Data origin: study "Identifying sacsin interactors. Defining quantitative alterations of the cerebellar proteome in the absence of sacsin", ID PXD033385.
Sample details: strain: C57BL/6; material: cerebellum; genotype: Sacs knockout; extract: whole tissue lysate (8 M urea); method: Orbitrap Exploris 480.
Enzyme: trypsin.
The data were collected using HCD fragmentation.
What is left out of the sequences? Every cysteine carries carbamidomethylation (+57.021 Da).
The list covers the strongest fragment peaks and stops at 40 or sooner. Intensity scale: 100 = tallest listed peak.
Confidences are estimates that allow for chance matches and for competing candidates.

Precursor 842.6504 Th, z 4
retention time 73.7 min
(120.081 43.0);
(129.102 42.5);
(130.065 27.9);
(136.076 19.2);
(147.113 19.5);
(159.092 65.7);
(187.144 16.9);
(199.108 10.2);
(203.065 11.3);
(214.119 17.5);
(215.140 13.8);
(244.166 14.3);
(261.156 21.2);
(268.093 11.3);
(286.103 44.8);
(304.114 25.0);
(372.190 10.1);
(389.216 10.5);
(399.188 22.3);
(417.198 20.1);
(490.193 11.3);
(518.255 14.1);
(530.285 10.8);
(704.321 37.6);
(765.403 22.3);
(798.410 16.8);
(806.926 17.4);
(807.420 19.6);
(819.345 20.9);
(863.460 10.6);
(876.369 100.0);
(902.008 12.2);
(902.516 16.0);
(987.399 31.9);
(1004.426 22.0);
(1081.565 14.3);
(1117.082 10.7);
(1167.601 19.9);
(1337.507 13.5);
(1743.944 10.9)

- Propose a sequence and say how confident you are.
  DSTLIM(+15.99)QLLRDNLTLWTSDMQGDGEEQNK (near certain)

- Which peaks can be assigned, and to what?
  147.11 y1; 261.16 y2; 389.22 y3; 518.26 y4; 704.32 y6; 819.35 y7; 876.37 y8; 1004.43 y9; 1337.51 y12; 203.07 b2; 304.11 b3; 417.20 b4; 530.29 b5; 765.40 b13(2+); 1743.94 b15; 1117.08 b19(2+); 129.10 y1-18; 372.19 y3-17; 987.40 y9-17; 286.10 b3-18; 399.19 b4-18; 806.93 b14-18(2+); 807.42 b14-17(2+); 863.46 b15-18(2+); 187.14 int TL-28; 215.14 int TL; 490.19 int WTSD; 159.09 Imm-W